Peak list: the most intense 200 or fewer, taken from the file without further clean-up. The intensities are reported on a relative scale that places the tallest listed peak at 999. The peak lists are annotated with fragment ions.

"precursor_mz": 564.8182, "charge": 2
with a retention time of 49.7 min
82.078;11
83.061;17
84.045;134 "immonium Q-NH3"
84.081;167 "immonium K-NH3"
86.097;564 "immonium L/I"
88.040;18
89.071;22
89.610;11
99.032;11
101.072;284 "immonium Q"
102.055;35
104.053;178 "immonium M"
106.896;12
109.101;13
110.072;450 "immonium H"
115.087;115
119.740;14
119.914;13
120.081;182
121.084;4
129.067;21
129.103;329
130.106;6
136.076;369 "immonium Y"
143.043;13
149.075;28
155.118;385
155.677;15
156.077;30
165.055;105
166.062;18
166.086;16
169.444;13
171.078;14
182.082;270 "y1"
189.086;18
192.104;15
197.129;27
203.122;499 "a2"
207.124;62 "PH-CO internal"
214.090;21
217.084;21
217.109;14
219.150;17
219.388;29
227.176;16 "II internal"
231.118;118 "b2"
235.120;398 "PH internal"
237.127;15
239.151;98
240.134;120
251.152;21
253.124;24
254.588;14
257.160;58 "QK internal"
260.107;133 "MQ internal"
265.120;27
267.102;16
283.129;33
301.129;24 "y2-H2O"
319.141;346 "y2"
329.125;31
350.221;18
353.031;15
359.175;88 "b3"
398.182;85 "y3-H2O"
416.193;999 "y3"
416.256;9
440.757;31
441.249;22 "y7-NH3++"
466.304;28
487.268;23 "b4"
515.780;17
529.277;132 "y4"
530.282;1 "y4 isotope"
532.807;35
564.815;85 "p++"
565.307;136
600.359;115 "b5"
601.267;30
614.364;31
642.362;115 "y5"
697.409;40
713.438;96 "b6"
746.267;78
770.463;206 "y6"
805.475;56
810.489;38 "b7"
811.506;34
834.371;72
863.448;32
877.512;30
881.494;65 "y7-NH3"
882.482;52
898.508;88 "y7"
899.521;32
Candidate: VMQKIIPHY (99%)
Mods: none; Bonds covered: 7 of 8; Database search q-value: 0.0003; Neutral mass: 1127.622 Da; Order taken from the database: V1-M2

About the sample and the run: Organism: Homo sapiens. Sample details: extract: MHC class I immunoprecipitated peptides. The peptides were analyzed without enzymatic digestion. Spectra were acquired on orbitrap.